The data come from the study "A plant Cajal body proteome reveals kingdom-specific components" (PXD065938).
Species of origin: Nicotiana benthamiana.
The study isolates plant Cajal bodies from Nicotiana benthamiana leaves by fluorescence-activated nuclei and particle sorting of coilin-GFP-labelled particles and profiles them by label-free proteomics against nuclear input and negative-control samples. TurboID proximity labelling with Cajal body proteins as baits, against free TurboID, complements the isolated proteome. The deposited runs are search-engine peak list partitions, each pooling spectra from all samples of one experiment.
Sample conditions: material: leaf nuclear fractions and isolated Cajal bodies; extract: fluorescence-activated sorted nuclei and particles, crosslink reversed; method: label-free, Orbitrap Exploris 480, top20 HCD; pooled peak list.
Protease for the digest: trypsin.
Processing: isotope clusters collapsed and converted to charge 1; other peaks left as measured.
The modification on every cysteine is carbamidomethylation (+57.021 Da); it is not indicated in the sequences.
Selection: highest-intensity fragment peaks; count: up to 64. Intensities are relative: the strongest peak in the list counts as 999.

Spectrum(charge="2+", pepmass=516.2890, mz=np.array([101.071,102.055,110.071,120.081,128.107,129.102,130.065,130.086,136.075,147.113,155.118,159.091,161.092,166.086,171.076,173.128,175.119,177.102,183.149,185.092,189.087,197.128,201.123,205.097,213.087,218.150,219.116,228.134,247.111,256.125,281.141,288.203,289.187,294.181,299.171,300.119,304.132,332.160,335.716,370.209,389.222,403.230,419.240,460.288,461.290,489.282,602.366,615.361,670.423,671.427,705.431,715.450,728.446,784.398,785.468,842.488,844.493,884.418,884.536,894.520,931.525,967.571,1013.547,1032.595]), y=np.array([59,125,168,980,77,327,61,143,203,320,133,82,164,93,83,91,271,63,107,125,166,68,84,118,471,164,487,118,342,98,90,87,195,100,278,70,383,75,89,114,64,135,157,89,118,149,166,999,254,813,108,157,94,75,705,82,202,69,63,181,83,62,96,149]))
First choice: M[Oxidation]VGLPVPFR, probability 99%
Modified residues: oxidation on M1
Chemical formula: C48H78N12O11S
Error: +0.1 ppm
Explained intensity: 37%
Precursor neutral mass: 1030.563 Da
Cleavage: one end was not made by the enzyme
Peak labels: 175.119: y1 | 419.240: y3 | 615.361: y5 | 728.446: y6 | 785.468: y7 | 884.536: y8 | 247.111: b2 | 304.132: b3 | 219.116: a2 | 294.181: PVP internal | 120.081: imm. F